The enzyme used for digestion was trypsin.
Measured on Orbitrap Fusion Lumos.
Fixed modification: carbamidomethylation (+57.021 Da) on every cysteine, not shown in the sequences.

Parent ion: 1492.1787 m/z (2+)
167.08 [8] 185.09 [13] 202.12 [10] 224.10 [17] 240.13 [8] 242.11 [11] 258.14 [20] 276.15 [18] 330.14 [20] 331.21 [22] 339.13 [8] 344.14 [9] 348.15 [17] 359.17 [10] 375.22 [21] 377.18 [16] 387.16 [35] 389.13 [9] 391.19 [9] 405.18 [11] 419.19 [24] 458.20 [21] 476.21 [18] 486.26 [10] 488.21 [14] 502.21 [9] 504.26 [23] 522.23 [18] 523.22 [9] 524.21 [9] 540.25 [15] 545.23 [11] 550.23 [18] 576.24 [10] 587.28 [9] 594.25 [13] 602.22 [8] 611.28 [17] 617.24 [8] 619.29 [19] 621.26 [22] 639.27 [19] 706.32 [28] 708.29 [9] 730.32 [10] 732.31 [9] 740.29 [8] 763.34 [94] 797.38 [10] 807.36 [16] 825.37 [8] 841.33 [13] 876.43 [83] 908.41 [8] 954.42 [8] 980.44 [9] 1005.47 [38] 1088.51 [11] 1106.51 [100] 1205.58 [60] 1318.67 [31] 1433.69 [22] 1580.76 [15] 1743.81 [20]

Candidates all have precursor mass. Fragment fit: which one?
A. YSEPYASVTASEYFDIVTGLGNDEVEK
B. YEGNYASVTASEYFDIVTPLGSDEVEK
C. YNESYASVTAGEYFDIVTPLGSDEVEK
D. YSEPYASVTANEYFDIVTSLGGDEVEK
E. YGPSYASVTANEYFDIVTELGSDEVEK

YGPSYASVTANEYFDIVTELGSDEVEK, candidate E.

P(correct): 98%
Fragment annotation: 167.08 internal-PS-H2O, 185.09 internal-PS, 224.10 internal-GPS-H2O, 242.11 internal-GPS, 258.14 y2-H2O, 276.15 y2, 330.14 internal-PSY-H2O, 344.14 internal-DEV, 348.15 internal-PSY, 375.22 y3, 377.18 a4, 387.16 b4-H2O, 389.13 internal-GSDE, 405.18 b4, 419.19 internal-PSYA, 486.26 y4-H2O, 504.26 y4, 550.23 b5-H2O, 611.28 a6, 619.29 y5, 621.26 b6-H2O, 639.27 b6, 706.32 y6, 708.29 b7-H2O, 763.34 y7, 797.38 a8, 807.36 b8-H2O, 825.37 b8, 876.43 y8, 908.41 b9-H2O, 1005.47 y9, 1088.51 y10-H2O, 1106.51 y10, 1205.58 y11, 1318.67 y12, 1433.69 y13, 1580.76 y14, 1743.81 y15